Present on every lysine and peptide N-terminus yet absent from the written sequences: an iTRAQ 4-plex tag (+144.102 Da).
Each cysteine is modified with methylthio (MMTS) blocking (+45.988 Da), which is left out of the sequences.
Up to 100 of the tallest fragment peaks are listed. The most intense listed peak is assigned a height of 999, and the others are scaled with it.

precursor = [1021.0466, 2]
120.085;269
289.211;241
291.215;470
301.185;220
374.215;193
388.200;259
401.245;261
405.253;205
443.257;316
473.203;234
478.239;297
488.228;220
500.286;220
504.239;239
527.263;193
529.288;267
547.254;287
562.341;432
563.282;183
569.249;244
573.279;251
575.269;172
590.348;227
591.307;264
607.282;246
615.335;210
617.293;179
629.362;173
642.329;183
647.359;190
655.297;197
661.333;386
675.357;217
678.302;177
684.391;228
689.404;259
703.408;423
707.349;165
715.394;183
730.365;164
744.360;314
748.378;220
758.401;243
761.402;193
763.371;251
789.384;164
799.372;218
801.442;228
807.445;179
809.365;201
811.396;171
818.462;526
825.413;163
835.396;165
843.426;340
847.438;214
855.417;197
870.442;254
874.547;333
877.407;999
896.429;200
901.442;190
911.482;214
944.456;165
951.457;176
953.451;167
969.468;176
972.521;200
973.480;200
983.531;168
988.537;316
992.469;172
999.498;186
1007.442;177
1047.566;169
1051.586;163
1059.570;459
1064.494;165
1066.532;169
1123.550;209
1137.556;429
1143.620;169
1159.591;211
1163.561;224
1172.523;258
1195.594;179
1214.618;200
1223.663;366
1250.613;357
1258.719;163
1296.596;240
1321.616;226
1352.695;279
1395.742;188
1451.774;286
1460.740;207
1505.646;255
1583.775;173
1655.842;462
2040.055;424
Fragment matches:
mz,ion
562.341,a4
590.348,b4
689.404,b5
801.442,b6-NH3
818.462,b6
874.547,y7
1223.663,y10
1352.695,y11
1451.774,y12
1655.842,y14
Candidate: LQGFVESFDQFVVLLR, fairly confident
Modifications: only the fixed ones
Monoisotopic mass: 2040.1166 Da
Error: -18.6 ppm
Share of listed intensity explained: 14%
Backbone bonds with an ion: 5 of 15
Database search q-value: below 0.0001
Protein: RNA-binding protein Hfq (hfq, A0A2W1KGE5)
Residues: 35-50

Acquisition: Material from Acidithiobacillus ferrooxidans ATCC 53993 was analysed. Experimental condition: strain: ATCC 53993; material: cells; itraq mix: control (114), adapted to 100 mM CdSO4 (115), 60 min shock in 75 mM CdSO4 (116). Cleaved with trypsin. Note that the instrument was TripleTOF 5600.